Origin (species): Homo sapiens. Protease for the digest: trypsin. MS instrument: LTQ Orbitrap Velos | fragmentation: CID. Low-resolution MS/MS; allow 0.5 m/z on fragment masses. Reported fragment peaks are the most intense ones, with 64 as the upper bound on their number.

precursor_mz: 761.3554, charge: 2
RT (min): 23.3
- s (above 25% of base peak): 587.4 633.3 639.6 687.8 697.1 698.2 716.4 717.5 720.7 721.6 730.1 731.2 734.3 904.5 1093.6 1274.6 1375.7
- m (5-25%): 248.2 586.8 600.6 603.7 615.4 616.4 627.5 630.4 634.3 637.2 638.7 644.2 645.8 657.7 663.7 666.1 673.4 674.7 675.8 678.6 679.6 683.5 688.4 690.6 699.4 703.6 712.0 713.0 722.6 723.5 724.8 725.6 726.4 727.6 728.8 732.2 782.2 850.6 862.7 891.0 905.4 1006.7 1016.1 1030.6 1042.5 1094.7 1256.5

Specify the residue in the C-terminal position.
K = lysine.

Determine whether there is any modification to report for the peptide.
No, none.

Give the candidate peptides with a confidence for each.
EDALNETRESETK [99%]

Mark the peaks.
248.2 y2, 850.6 y7, 1093.6 y9, 639.6 y11^2, 697.1 y12^2, 1274.6 b11, 1375.7 b12, 1256.5 b11-H2O, 1094.7 y9 iso1

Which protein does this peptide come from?
Clusterin (CLU, P10909), residues 82 to 94.